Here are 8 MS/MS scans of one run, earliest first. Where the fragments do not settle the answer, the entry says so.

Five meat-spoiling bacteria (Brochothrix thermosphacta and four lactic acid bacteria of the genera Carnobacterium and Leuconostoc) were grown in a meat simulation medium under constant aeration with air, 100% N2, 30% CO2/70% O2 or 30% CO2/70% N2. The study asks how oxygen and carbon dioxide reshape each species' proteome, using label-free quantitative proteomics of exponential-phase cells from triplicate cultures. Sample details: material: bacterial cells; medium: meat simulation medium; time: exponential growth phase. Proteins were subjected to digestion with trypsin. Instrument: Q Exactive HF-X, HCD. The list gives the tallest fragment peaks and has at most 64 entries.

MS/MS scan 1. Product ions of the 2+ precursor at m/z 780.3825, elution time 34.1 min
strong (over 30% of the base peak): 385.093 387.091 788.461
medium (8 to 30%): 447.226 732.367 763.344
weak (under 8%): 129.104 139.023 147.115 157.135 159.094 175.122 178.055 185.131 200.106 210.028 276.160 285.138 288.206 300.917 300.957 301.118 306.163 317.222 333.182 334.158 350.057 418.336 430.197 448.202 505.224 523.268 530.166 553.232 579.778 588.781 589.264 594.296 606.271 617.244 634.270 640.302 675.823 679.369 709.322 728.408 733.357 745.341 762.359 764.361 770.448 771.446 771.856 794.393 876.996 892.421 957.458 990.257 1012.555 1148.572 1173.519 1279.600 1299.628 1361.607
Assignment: none found
Measured neutral mass: 1558.750 Da

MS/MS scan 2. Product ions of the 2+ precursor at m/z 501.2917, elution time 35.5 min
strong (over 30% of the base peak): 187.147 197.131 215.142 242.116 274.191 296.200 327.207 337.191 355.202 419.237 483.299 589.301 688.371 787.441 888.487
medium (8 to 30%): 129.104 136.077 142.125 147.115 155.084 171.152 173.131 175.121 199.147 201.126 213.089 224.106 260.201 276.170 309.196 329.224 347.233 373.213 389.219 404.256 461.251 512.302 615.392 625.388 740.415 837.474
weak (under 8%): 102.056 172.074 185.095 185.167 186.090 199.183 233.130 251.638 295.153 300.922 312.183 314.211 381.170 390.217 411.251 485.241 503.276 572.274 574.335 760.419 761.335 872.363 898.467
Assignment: ITVVSPETR
Posterior probability: 0.98
Mods: none | Measured neutral mass: 1000.569 Da | Order not shown by the fragments: P6-E7
Fragment ions:
102.056  imm. E
175.121  y1
187.147  a2
197.131  b2-18
215.142  b2
251.638  y4^2
276.170  y2
295.153  y5^2
296.200  b3-18
314.211  b3
485.241  y4-17
572.274  y5-17
589.301  y5
688.371  y6
787.441  y7
888.487  y8

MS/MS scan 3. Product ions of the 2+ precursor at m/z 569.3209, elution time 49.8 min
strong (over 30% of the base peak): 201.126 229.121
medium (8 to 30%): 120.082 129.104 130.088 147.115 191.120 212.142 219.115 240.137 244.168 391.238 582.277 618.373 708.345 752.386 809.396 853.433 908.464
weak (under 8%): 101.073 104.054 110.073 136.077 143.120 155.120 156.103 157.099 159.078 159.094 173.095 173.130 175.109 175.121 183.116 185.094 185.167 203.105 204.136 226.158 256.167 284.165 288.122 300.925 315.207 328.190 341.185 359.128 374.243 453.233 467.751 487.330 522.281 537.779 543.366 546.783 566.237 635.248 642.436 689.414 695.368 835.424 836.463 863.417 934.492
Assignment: (+42.01)-MKFAMIGLGK
Posterior probability: 0.95
Mods: acetylation on the N-terminus | Protein: Decarboxylating 6-phosphogluconate dehydrogenase (gnd, A0AB35G114) | Protein positions: 1-10 | Protein's organism: Leuconostoc gelidum | Measured neutral mass: 1136.627 Da | Order not shown by the fragments: M1-F3, G7-L8
Fragment ions:
104.054  imm. M
120.082  imm. F
129.104  y1-18
130.088  y1-17
147.115  y1
204.136  y2
244.168  y5^2
374.243  y4
467.751  b8^2
487.330  y5
618.373  y6
689.414  y7
934.492  b8
Likely also present: DIVTGEMFPK, charge 2, m/z 568.80; its peaks: b2 229.121, b3 328.190, y3 391.238, y4 522.281, y6 708.345, y7 809.396, y8 908.464

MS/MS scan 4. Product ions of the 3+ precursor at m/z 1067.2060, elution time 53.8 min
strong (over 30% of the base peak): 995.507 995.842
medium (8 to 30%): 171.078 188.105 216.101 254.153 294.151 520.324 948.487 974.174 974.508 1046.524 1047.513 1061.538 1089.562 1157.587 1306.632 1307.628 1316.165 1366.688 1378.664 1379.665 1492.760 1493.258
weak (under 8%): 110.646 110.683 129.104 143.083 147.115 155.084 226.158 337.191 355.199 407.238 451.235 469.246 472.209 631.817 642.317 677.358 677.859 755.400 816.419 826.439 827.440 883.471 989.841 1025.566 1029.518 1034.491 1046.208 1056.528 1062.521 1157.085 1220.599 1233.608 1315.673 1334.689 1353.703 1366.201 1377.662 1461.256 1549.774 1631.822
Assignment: NTPGVTGFLGSHGAGSKPNSLMPEEVDLLM(+15.99)K
Posterior probability: 0.90
Mods: oxidation on M30 | Measured neutral mass: 3198.596 Da | Order not shown by the fragments: N1-T2, P3-V5, G7-L9, G10-K17, P18-L21, P23-E25, V26-D27
Fragment ions:
129.104  y1-18
147.115  y1
188.105  a2
216.101  b2
254.153  int PGV
294.151  y2
355.199  int TPGV
407.238  y3
451.235  b5-18
469.246  b5
520.324  y4
816.419  y14^2
974.508  y8-18
995.507  y29^3
995.842  y29^3 13C
1025.566  y9-64
1047.513  b22-17^2
1061.538  p-17^3
1089.562  y9
1157.085  y22^2
1157.587  y22^2 13C
1220.599  y10
1233.608  b25^2
1315.673  y25^2
1316.165  y25^2 13C
1366.201  y26^2
1492.760  y29^2
1493.258  y29^2 13C
1631.822  y14

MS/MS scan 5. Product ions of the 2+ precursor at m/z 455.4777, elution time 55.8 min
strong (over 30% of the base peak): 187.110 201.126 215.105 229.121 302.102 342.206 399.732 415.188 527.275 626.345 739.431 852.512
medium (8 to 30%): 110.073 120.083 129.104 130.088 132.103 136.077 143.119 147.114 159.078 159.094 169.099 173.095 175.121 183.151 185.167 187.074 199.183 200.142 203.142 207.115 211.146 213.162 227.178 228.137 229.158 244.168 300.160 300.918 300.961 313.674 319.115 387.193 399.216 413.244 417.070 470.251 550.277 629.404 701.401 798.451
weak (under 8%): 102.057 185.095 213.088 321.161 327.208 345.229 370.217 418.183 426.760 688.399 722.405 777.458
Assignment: no confident match
Measured neutral mass: 908.941 Da

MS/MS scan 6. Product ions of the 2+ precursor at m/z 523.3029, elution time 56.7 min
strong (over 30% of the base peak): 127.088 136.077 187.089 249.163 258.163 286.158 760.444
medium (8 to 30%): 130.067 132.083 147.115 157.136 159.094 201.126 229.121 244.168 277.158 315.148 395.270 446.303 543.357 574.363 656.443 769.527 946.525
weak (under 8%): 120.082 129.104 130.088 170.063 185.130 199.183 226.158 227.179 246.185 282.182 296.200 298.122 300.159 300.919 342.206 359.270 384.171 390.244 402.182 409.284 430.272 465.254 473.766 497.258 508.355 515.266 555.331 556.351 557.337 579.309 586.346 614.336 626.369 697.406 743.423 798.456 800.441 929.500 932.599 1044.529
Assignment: no confident match
Measured neutral mass: 1044.591 Da

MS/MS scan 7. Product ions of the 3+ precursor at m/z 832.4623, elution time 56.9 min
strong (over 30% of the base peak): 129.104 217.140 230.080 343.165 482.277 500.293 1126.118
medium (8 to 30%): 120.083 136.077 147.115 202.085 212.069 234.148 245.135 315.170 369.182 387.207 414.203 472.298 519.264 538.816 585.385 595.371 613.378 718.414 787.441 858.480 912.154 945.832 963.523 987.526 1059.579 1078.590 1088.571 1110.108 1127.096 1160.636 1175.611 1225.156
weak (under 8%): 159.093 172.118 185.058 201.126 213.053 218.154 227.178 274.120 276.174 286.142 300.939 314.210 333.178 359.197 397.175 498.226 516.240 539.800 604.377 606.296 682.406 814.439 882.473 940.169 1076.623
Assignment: MLPELRPIEQLSTEAAQQEIAK
Posterior probability: 0.90
Mods: none | Protein: DNA ligase (ligA, A0AB35G0Y7) | Protein positions: 1-22 | Protein's organism: Leuconostoc gelidum | Measured neutral mass: 2494.365 Da | Order not shown by the fragments: M1-L2, P3-L11, A16-I20
Fragment ions:
129.104  y1-18
147.115  y1
201.126  y2-17
217.140  a2
218.154  y2
245.135  b2
314.210  y3-17
787.441  y7
858.480  y8
987.526  y9
1088.571  y10
1126.118  y20^2
1175.611  y11

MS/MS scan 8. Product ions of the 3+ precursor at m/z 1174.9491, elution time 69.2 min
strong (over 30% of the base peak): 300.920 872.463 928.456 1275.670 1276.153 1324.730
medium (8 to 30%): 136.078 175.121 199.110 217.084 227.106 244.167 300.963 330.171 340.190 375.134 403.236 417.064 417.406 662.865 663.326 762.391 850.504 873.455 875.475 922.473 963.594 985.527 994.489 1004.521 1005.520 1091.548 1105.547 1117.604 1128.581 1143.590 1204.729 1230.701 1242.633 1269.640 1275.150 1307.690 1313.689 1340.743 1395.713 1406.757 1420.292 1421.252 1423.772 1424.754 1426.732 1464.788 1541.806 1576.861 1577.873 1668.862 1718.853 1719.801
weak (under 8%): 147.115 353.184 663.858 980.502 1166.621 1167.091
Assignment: IENIIREEMNAIDANEMLVPEILPAELWEK
Posterior probability: 0.90
Mods: none | Measured neutral mass: 3521.825 Da | Order not shown by the fragments: I1-M9, A14-E16, M17-L18, P20-I22, P24-E29
Fragment ions:
147.115  y1
340.190  int PEI
375.134  int EMN
662.865  y11^2
762.391  b13-18^2
872.463  y7
928.456  b16^2
980.502  b8-17
985.527  y8
1091.548  b19-17^2
1128.581  b9
1242.633  b10
1269.640  b22^2
1307.690  y11-17
1313.689  b11
1324.730  y11
1406.757  y12-17
1423.772  y12
1426.732  b12
1541.806  b13